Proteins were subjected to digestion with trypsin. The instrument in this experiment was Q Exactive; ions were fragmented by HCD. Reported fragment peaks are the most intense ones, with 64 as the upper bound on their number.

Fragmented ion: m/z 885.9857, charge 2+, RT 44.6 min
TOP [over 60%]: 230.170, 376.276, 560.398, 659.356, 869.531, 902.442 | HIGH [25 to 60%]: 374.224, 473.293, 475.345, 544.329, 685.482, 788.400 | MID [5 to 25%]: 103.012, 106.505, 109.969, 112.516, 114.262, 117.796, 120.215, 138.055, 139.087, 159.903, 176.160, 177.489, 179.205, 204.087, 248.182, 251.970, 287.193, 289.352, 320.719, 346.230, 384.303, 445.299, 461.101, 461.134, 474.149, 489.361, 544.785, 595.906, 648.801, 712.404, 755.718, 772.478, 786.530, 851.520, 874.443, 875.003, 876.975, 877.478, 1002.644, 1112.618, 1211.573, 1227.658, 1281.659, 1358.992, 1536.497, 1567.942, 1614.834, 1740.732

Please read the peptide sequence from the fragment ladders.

Precursor: m/z 885.9857; charge: 2+; neutral mass: 1769.957 Da.

Starting from water plus a proton (19.018), the y series reads from the C-terminus:
y1 376.276: +357.258 = K(+229.16)
y2 489.361: +113.085 = L/I
y3 560.398: +71.037 = A
y5 772.478: +212.080 = possibly D + P (order not shown)
y6 869.531: +97.053 = P
y8 1112.618: +243.087 = possibly D + Q, or E + N, or G + W (order not shown)
From the final y ion to the full peptide (MH+): 658.35 = a gap (residues unknown)

b series, read from the N-terminus, beginning at a proton (1.007):
b1 287.193: +286.186 = G with the terminal +229.16
b2 374.224: +87.031 = S
b3 473.293: +99.069 = V
b4 544.329: +71.036 = A
b5 659.356: +115.027 = D
b6 788.400: +129.044 = E
b7 902.442: +114.042 = N
b? 1211.573: +309.131 = a gap (residues unknown)
Step from the final b ion to the whole peptide (MH+ - H2O): 541.38 = a gap (residues unknown)

Together the steps give (+229.16)-GSVADENP[gap 212.080]ALK(+229.16), with each open stretch written as its mass. Read L as L or I.

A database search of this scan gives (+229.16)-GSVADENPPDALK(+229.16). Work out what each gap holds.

212.080: PD, 212.080 by calculation
Whole peptide: calculated 1769.957 Da, measured 1769.957.

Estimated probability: 0.99
Labelled peaks:
whole tag: 230.170
b1: 287.193
a2: 346.230
b2: 374.224
y1: 376.276
a3: 445.299
b3: 473.293
y2: 489.361
b4: 544.329
y3: 560.398
b5: 659.356
y5: 772.478
b6: 788.400
y6-H2O: 851.520
y6: 869.531
a7: 874.443
precursor-H2O(2+): 876.975
precursor-NH3(2+): 877.478
b7: 902.442
y8: 1112.618
b10: 1211.573
y10-NH3: 1281.659